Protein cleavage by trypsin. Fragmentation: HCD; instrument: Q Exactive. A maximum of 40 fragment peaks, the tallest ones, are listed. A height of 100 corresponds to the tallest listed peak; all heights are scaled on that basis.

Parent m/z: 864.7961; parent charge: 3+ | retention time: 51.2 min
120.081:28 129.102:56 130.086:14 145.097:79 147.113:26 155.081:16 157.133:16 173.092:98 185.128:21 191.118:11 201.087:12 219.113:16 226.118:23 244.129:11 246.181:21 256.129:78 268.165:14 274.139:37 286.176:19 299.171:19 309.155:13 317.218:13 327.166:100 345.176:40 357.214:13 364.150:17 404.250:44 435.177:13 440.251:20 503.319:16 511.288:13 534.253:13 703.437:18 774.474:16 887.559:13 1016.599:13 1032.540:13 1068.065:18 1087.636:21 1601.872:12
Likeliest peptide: TATAIAFTDVAEADKAELASLVSAVK
Estimated probability: 99%
Other contenders: n/a
Formula: C114H190N28O40; Precursor error: -1.1 ppm; Backbone bonds with an ion: 16 of 25; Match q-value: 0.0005; Precursor neutral mass: 2591.366 Da
Marked peaks: 120.081 -> Imm-F; 129.102 -> y1-H2O; 130.086 -> y1-NH3; 145.097 -> a2; 147.113 -> y1; 155.081 -> b2-H2O; 157.133 -> int AI-CO; 173.092 -> b2; 185.128 -> int AI; 191.118 -> int AF-CO; 201.087 -> int AE; 219.113 -> int AF; 244.129 -> int DK; 246.181 -> y2; 256.129 -> b3-H2O; 268.165 -> int TAI-H2O; 274.139 -> b3; 286.176 -> int TAI; 317.218 -> y3; 327.166 -> b4-H2O; 345.176 -> b4; 357.214 -> int ATAI; 364.150 -> int FTD; 404.250 -> y4; 440.251 -> b5-H2O; 503.319 -> y5; 511.288 -> b6-H2O; 703.437 -> y7; 774.474 -> y8; 887.559 -> y9; 1016.599 -> y10; 1032.540 -> y20++; 1068.065 -> y21++; 1087.636 -> y11; 1601.872 -> y16